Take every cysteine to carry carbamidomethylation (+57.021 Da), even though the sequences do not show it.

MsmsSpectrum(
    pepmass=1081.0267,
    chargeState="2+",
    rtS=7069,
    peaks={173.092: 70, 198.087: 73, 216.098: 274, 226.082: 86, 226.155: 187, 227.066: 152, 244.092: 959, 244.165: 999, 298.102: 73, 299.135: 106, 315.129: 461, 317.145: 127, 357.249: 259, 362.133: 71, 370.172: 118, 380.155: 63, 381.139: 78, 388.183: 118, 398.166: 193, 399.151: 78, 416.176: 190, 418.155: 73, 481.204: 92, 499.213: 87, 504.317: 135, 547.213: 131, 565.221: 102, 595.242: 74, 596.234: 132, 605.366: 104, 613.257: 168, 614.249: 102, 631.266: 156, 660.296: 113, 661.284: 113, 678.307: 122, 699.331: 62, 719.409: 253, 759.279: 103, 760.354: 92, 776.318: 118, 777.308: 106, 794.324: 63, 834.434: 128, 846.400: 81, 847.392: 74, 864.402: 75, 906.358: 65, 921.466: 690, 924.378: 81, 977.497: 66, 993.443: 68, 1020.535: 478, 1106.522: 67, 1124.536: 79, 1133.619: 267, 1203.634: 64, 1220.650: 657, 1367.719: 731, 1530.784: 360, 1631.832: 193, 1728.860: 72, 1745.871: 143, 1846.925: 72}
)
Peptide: DQATNTYFSLVSDNTFLPK
Posterior probability: 0.99
Modified residues: none
Molecular formula: C97H145N23O33
Calculated mass: 2160.0375 Da
Error: +0.6 ppm
Matched intensity: 80%
Bond coverage: 16 of 18
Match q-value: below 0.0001
Organism: Streptococcus mutans
Order taken from the database: D1-Q2, P18-K19
Peak identities: [(244.17, "y2"), (244.09, "b2"), (1367.72, "y12"), (921.47, "y8"), (1220.65, "y11"), (1020.54, "y9"), (315.13, "b3"), (1530.78, "y13"), (216.10, "a2"), (1133.62, "y10"), (357.25, "y3"), (719.41, "y6"), (398.17, "b4-H2O"), (1631.83, "y14"), (416.18, "b4"), (226.16, "y2-H2O"), (613.26, "b6-H2O"), (631.27, "b6"), (227.07, "b2-NH3"), (1745.87, "y15"), (504.32, "y4"), (834.43, "y7"), (317.15, "int(TNT)"), (776.32, "b7-H2O"), (388.18, "a4"), (777.31, "b7-NH3"), (299.14, "int(TNT-H2O)"), (605.37, "y5"), (226.08, "b2-H2O"), (924.38, "b8-NH3"), (399.15, "b4-NH3"), (298.10, "b3-NH3"), (418.16, "int(SDNT)"), (1846.93, "y16"), (1728.86, "y15-NH3"), (173.09, "int(AT)"), (1203.63, "y11-NH3"), (794.32, "b7")]

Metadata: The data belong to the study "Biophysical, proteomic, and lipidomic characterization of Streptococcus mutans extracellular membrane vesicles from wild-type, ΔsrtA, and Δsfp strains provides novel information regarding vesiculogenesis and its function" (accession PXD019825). Organism: Streptococcus mutans serotype C. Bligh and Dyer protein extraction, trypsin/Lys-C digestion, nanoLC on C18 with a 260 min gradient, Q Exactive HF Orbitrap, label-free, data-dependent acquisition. Sample details: material: cytoplasmic membrane; medium: Terleckyj defined medium; genotype: srtA deletion. The peptides result from digestion with trypsin. Analysis was carried out on Q Exactive HF.